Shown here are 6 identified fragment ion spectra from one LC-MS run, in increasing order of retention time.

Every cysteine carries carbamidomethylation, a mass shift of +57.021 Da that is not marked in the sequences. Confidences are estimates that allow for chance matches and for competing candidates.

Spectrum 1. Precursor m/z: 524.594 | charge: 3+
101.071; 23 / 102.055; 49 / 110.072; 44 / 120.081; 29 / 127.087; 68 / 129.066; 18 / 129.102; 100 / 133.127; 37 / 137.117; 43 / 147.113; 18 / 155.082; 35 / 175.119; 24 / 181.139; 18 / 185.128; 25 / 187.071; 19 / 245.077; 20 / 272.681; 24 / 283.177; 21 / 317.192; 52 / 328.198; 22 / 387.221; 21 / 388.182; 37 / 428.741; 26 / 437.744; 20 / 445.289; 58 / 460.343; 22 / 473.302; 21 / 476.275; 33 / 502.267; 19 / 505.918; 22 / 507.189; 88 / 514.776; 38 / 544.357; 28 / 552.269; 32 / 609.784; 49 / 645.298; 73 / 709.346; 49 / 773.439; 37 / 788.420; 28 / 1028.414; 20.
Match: GPKADGEEDEVKAAR
Conf.: 0.99
Peaks accounted for:
102.055 → immonium E
127.087 → a2
155.082 → b2
175.119 → y1
187.071 → AD internal
245.077 → ED internal
272.681 → y5^2+
283.177 → b3
317.192 → y3
328.198 → y6-H2O^2+
445.289 → y4
544.357 → y5
552.269 → y10^2+
609.784 → y11^2+
645.298 → y12^2+
709.346 → y13^2+
788.420 → y7
1028.414 → b10

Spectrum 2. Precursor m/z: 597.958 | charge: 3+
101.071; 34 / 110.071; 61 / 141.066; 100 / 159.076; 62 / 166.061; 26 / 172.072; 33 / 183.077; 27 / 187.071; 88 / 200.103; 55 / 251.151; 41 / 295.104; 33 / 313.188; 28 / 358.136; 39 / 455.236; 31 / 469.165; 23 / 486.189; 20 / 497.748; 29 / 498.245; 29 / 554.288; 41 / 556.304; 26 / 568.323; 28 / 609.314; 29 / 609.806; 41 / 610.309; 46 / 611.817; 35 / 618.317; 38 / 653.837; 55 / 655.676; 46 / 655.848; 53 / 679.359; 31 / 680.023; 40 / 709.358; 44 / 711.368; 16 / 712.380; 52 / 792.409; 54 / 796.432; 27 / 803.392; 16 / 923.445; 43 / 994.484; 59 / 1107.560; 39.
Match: ADGNQAQLAMSHLNGHK
Conf.: 0.99
Peaks accounted for:
101.071 → immonium Q
110.071 → immonium H
159.076 → a2
172.072 → GN internal
187.071 → b2
200.103 → QA internal
251.151 → HL internal
313.188 → AQL internal
358.136 → b4
455.236 → y4
469.165 → b5-NH3
486.189 → b5
497.748 → y9^2+
498.245 → y9^2+ M+1
554.288 → y10^2+
568.323 → y5
609.314 → y11-H2O^2+
609.806 → y11-NH3^2+
610.309 → y11-NH3^2+ M+1
618.317 → y11^2+
653.837 → y12^2+
709.358 → y13-NH3^2+
792.409 → y7
803.392 → y15^2+
923.445 → y8
994.484 → y9
1107.560 → y10

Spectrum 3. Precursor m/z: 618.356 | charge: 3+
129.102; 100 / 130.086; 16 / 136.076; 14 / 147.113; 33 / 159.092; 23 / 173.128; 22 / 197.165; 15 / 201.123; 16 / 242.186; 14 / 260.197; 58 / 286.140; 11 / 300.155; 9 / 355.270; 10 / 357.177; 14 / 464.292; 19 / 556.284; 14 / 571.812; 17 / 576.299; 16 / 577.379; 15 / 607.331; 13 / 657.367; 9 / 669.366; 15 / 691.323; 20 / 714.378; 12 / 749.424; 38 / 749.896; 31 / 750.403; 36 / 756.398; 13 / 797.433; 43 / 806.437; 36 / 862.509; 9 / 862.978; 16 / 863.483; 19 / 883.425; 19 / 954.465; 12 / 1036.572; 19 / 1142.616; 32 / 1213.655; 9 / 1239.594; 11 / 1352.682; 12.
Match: KLIADVAPSAIRENDIK
Conf.: 0.99
Peaks accounted for:
129.102 → y1-H2O
130.086 → y1-NH3
147.113 → y1
242.186 → b2
260.197 → y2
286.140 → ADV internal
300.155 → IAD internal
355.270 → b3
357.177 → ADVA internal
571.812 → y10^2+
607.331 → y11^2+
714.378 → y13^2+
749.896 → y14^2+
750.403 → y14^2+ M+1
756.398 → y6-H2O
797.433 → b15^2+
806.437 → y15^2+
862.978 → y16^2+
863.483 → y16^2+ M+1
1142.616 → y10
1213.655 → y11

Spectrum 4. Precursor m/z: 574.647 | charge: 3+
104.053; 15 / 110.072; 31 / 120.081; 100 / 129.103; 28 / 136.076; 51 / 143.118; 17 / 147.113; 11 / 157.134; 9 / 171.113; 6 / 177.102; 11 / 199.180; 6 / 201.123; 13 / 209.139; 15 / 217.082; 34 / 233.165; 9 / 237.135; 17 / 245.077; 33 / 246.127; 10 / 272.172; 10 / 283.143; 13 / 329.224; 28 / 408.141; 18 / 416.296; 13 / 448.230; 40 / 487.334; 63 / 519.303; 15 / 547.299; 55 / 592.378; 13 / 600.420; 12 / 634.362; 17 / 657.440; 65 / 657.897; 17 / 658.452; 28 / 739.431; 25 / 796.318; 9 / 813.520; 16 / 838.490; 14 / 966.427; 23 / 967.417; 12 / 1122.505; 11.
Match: DEYMKELGVGIALRK
Conf.: 0.99
Peaks accounted for:
104.053 → immonium M
129.103 → y1-H2O
136.076 → immonium Y
143.118 → LG-CO internal
147.113 → y1
171.113 → LG internal
217.082 → a2
245.077 → b2
329.224 → y6^2+
408.141 → b3
416.296 → y3
487.334 → y4
592.378 → y11^2+
600.420 → y5
657.440 → y6
657.897 → y12^2+
739.431 → y13^2+
796.318 → b6
813.520 → y8
966.427 → b8
1122.505 → b10

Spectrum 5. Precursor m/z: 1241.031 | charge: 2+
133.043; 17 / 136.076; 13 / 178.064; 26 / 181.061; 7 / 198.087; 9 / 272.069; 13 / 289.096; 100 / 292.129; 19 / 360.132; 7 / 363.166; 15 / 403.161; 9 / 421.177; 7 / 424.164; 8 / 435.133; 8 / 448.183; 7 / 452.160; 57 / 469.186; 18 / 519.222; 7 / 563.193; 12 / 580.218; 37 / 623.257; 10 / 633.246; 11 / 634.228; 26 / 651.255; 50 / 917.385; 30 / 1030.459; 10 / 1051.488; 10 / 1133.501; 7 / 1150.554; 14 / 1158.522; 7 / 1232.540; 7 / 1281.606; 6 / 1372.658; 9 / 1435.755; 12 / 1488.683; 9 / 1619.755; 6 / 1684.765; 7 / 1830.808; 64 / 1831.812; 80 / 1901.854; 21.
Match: CQYQAPDMDTLQIHVMECIE
Conf.: 0.90
Peaks accounted for:
133.043 → a1
136.076 → immonium Y
272.069 → b2-NH3
289.096 → b2
292.129 → QY internal
363.166 → YQA internal
403.161 → y3-H2O
421.177 → y3
424.164 → a3
435.133 → b3-NH3
452.160 → b3
563.193 → b4-NH3
580.218 → b4
623.257 → a5
633.246 → b5-H2O
634.228 → b5-NH3
651.255 → b5
917.385 → y7
1030.459 → y8
1158.522 → y9
1372.658 → y11
1830.808 → y15
1831.812 → y15 M+1
1901.854 → y16

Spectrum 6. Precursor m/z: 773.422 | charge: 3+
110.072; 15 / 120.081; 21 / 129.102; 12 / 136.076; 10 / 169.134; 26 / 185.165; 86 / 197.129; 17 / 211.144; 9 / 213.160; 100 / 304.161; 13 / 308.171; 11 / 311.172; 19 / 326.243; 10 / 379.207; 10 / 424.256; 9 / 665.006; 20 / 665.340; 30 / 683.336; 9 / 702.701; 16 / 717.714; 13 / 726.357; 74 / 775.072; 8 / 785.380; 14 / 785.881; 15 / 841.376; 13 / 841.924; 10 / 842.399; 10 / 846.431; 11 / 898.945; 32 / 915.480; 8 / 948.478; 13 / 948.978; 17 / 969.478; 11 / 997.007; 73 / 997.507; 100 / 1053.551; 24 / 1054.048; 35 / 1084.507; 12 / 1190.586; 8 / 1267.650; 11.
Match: VILPVNLSGDLLDKDPYSFGR
Conf.: 0.99
Peaks accounted for:
120.081 → immonium F
136.076 → immonium Y
169.134 → PV-CO internal
185.165 → a2
197.129 → PV internal
211.144 → LP internal
213.160 → b2
311.172 → PVN internal
326.243 → b3
379.207 → y3
424.256 → LPVN internal
665.006 → y18^3+
665.340 → y18^3+ M+1
702.701 → y19^3+
726.357 → y6
785.380 → y14^2+
785.881 → y14^2+ M+1
841.376 → y7
841.924 → y15^2+
898.945 → y16^2+
948.478 → y17^2+
948.978 → y17^2+ M+1
969.478 → y8
997.007 → y18^2+
997.507 → y18^2+ M+1
1053.551 → y19^2+
1054.048 → y19^2+ M+1
1084.507 → y9

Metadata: The sample originates from Homo sapiens. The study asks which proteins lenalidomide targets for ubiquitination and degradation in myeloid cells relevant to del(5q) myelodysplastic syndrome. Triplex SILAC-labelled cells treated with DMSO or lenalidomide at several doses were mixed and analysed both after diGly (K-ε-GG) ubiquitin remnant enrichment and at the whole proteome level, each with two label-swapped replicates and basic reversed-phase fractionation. Conditions of this sample: extract: whole proteome; method: triplex SILAC (light/medium/heavy), basic reversed-phase fractionation, Q Exactive; silac mix: light DMSO, medium lenalidomide 1 uM, heavy lenalidomide 10 uM; fraction: 02. Ions fragmented via HCD.